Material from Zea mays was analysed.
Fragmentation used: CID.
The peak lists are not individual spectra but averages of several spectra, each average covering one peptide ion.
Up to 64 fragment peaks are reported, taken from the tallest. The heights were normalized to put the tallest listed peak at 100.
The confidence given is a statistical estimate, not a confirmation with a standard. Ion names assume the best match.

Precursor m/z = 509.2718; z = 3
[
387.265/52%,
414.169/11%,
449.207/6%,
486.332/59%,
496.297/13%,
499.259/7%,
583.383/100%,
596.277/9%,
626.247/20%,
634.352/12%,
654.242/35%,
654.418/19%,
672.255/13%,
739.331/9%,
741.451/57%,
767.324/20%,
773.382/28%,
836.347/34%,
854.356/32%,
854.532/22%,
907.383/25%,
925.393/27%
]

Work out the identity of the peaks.
387.27  y3
414.17  internal-FEH
486.33  y4
496.30  y9(2+)
583.38  y5
634.35  y11(2+)
654.24  b5-18
654.42  y6
672.26  b5
741.45  y7
767.32  b6-18
854.36  b7-18
854.53  y8
925.39  b8-18

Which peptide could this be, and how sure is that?
EEFEHISAPVLVR [almost certain, 99%]

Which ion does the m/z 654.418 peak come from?
The ion y6 accounts for m/z 654.418: the last 6 residues (APVLVR), charge 1+.

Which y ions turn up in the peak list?
y3, y4, y5, y6, y7, y8, y9 and y11.

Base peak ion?
You are looking at y5 at m/z 583.383, which corresponds to the last 5 residues (PVLVR), charge 1+.